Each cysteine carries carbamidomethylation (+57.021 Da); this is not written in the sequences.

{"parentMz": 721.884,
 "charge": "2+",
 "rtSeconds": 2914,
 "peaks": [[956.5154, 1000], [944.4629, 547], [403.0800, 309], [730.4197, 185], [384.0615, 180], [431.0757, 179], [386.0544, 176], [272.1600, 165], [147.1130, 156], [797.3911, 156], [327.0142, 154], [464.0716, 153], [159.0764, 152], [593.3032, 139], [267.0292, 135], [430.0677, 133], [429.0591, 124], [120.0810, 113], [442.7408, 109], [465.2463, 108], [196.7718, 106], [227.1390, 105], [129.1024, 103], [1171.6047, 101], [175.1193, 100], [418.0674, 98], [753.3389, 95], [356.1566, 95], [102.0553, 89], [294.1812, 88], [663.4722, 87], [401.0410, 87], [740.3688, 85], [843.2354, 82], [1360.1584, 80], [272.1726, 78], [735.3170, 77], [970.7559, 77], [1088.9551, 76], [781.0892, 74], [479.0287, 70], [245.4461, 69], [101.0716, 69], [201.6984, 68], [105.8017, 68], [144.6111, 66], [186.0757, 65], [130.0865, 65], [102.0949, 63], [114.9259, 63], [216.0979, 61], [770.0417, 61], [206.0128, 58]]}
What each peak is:
- 175.1193: y1 +R
- 730.4197: y7
- 956.5154: y9 +PE
- 1171.6047: y11 +SQ
- 159.0764: b2 +SA
- 272.1600: b3 +L
- 753.3389: b8-NH3
- 101.0716: immonium Q
- 102.0553: immonium E
Suggested sequence: SALSQPEGSVQAIR (confidence 0.90)
Modifications: none | Monoisotopic mass: 1441.7525 Da | Cleavages seen: 5 of 13 | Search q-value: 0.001 | Source protein: Aminoacyl-transfer RNA synthetases class-II family profile domain-containing protein (dars2, A0A8C4GG52) | Organism: Dicentrarchus labrax

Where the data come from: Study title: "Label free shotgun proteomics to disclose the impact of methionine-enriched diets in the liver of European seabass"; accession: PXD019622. The specimen is from Dicentrarchus labrax. Recorded for this sample: material: liver; time: 85 days of feeding. The proteins were cleaved with trypsin. Source instrument: Q Exactive.